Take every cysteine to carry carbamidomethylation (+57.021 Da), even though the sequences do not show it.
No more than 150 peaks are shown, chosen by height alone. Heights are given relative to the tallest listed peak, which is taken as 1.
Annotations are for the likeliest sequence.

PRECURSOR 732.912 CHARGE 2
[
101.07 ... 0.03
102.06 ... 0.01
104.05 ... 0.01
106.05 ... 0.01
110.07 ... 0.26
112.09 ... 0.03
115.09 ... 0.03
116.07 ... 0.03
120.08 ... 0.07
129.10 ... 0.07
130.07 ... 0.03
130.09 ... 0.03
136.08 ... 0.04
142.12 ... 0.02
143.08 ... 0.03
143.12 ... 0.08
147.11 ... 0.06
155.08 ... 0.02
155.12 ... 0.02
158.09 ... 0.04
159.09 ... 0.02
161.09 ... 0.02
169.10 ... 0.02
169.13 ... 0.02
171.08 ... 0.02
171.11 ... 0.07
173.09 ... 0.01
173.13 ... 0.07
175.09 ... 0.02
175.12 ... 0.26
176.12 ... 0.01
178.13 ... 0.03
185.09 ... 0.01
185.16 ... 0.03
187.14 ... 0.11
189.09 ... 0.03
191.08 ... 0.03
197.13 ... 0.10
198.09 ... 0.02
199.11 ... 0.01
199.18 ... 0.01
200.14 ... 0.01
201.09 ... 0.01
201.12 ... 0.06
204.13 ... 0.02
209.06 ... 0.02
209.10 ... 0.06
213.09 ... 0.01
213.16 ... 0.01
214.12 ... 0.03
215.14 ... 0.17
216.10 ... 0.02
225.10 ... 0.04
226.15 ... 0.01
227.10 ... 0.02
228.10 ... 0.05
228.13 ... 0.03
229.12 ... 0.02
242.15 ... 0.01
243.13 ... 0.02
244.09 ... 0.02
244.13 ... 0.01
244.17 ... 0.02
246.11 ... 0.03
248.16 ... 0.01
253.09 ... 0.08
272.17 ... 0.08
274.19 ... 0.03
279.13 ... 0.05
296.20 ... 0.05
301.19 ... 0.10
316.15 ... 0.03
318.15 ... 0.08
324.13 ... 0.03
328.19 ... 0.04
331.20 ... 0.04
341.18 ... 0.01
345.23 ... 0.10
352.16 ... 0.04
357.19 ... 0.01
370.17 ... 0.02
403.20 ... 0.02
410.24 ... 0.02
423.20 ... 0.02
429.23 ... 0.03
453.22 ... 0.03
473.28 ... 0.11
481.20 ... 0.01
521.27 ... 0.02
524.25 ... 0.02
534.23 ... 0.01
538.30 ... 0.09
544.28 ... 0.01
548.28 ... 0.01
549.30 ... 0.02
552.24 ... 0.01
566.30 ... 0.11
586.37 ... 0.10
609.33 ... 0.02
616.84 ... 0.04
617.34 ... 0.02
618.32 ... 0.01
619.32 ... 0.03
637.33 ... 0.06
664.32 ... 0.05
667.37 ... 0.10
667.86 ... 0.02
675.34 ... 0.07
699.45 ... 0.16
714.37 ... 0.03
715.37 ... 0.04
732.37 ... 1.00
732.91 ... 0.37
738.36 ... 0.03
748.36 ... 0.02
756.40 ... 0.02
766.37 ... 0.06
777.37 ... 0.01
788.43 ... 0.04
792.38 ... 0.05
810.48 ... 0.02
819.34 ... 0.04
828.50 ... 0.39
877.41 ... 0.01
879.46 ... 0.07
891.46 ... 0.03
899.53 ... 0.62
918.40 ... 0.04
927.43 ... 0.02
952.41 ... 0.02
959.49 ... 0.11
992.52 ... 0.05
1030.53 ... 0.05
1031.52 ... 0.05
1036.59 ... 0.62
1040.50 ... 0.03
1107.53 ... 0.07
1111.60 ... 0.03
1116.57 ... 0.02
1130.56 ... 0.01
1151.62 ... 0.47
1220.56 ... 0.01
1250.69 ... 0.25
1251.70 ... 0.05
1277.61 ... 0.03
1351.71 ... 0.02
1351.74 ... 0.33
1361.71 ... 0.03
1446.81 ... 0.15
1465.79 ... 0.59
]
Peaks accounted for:
175.12,y(1)
345.23,y(3)
473.28,y(4)
586.37,y(5)
699.45,y(6)
828.50,y(7)
899.53,y(8)
1036.59,y(9)
1151.62,y(10)
1250.69,y(11)
1351.74,y(12)
215.14,b(2)
429.23,b(4)
566.30,b(5)
637.33,b(6)
766.37,b(7)
879.46,b(8)
158.09,y(1)-NH3
616.84,y(11)-H2O^2+
617.34,y(11)-NH3^2+
667.37,y(12)-H2O^2+
197.13,b(2)-H2O
296.20,b(3)-H2O
548.28,b(5)-H2O
619.32,b(6)-H2O
748.36,b(7)-H2O
187.14,a(2)
538.30,a(5)
732.91,parent^2+
143.12,internal GL-CO
171.11,internal GL
173.09,internal AE-CO
173.13,internal TV-CO
201.09,internal AE
201.12,internal TV
209.10,internal HA
225.10,internal DH-CO
242.15,internal IQ
243.13,internal EL
253.09,internal DH
316.15,internal TVD
324.13,internal DHA
352.16,internal VDH
423.20,internal VDHA
101.07,immonium Q
102.06,immonium E
110.07,immonium H
112.09,immonium R-NH3
176.12,y(1) isotope
667.86,y(12)-H2O^2+ isotope
1251.70,y(11) isotope
Candidates:
1. ITVDHAELIQGLR (confidence 99%)
Formula: C64H109N19O20
Calculated monoisotopic mass: 1463.8096 Da
Bond coverage: 11 of 12
Observed mass: 1463.809 Da
Residues whose order the peaks leave open: G11-L12

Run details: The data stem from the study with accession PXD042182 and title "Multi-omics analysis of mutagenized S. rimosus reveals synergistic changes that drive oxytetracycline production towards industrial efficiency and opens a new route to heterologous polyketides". organism=Streptomyces rimosus subsp. rimosus. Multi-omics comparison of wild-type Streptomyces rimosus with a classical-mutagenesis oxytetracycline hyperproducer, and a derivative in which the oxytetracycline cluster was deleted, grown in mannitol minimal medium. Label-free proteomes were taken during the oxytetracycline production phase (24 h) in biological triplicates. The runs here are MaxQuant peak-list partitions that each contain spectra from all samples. Protein digestion was performed with trypsin. Analysis was carried out on Q Exactive HF. Charge deconvolution was applied to those fragments whose charge was readable.